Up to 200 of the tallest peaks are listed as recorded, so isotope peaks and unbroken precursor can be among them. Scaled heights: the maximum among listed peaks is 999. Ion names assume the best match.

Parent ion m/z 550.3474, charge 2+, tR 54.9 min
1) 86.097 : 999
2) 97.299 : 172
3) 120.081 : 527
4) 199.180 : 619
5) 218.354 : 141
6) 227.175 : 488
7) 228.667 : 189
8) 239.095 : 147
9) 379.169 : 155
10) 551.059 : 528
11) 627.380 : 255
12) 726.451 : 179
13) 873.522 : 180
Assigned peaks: 726.451 (y8), 873.522 (y9), 227.175 (b2), 627.380 (b6), 199.180 (a2), 86.097 (Imm-L/I), 120.081 (Imm-F)
What it could be:
  ILFVGPLAAAK (90%)
Explained intensity: 71%; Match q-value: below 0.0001; Species: Caulobacter vibrioides; Neutral mass: 1098.680 Da

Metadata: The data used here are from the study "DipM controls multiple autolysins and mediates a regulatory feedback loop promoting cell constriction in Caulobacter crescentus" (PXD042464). The sample is from Caulobacter vibrioides. Sample details: strain: NA1000 derivative; material: cells; extract: anti-FLAG co-immunoprecipitation after formaldehyde crosslinking. Cleaved with trypsin. Instrument used: Q Exactive Plus. Fragmentation used: HCD.